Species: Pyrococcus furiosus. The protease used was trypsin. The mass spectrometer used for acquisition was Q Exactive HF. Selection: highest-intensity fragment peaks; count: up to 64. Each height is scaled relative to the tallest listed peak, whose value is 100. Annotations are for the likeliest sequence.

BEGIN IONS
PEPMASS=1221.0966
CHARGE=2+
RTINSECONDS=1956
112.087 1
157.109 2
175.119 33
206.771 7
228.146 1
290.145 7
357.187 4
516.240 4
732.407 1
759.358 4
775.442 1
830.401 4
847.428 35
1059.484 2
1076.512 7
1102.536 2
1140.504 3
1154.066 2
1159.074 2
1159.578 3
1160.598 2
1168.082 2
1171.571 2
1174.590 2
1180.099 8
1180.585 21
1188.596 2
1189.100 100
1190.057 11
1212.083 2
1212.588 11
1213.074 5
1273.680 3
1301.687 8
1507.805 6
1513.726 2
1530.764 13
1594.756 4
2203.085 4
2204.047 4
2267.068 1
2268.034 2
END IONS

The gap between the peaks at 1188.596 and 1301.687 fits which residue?
For a gap of 113.091, the match is leucine or isoleucine (L/I), with residue mass 113.084.

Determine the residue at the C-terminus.
The residue is arginine (R).

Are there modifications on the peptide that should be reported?
Affirmative: oxidation on M14.

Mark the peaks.
175.119: y1 +R | 290.145: y2 +D | 516.240: y4 +PE | 759.358: y7 +GVS | 1140.504: y10 +PHM[Oxidation] | 1594.756: y14 | 228.146: b2 +RA | 357.187: b3 +E | 732.407: b6 +YVI | 847.428: b7 +D | 1188.596: b10 +NNL | 1301.687: b11 +L | 1076.512: b19²⁺ | 2267.068: b20 +D | 157.109: y1-H2O | 1530.764: y14-CH4SO | 2268.034: y20-NH3 | 830.401: b7-NH3 | 1171.571: b10-NH3 | 2203.085: b20-CH4SO | 1160.598: a10 | 1273.680: a11 | 1189.100: p-CH4SO²⁺ | 1212.083: p-H2O²⁺ | 1212.588: p-NH3²⁺ | 112.087: Imm-R-NH3

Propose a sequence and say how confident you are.
RAEYVIDNNLLPHM[Oxidation]GVSPEDR, probability 99%

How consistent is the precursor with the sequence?
Since the calculated m/z is 1221.0975, the error works out to -0.8 ppm.

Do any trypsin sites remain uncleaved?
1, after R1.

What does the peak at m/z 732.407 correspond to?
m/z 732.407 is assigned as b6, that is, the first 6 residues (RAEYVI), charge 1+.